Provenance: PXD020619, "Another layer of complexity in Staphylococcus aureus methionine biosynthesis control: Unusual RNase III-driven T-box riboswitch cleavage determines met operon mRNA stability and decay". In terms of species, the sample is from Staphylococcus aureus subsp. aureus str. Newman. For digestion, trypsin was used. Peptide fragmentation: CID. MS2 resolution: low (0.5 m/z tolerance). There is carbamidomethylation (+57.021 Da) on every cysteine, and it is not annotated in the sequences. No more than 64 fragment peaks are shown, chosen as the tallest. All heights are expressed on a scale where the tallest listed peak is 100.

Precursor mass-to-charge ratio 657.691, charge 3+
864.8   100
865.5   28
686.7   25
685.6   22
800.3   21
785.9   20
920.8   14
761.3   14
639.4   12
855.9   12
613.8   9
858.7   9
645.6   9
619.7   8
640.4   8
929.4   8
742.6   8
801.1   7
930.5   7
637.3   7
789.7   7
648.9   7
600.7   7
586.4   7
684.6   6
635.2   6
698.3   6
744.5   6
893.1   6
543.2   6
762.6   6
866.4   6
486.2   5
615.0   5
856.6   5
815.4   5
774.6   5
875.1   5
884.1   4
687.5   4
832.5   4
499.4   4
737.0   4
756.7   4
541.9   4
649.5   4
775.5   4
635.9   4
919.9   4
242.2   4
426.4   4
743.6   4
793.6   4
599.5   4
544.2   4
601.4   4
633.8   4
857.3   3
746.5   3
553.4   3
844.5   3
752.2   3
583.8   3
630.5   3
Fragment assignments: 858.7 = b_17^2; 586.4 = y_5; 698.3 = b_7; 893.1 = y_17^2; 499.4 = b_5; 737.0 = y_14^2; 426.4 = y_4; 857.3 = y_8
Best match: SVQAIAQTLTTTAVCGLAR[Label:13C(6)15N(4)]
Assignment confidence: very likely, 85%
Next best: other [long shot, 15%]
PTMs: a heavy SILAC label on R19
Formula: C76[13C]6H145N21[15N]4O28S
Explained intensity: 8%
Bond coverage: 7 of 18
Protein match: 2-isopropylmalate synthase (leuA, A6QIQ3)
Residues whose order the peaks leave open: S1-V2, Q3-I5, A6-Q7, T8-T11, T12-V14, G16-L17, A18-R19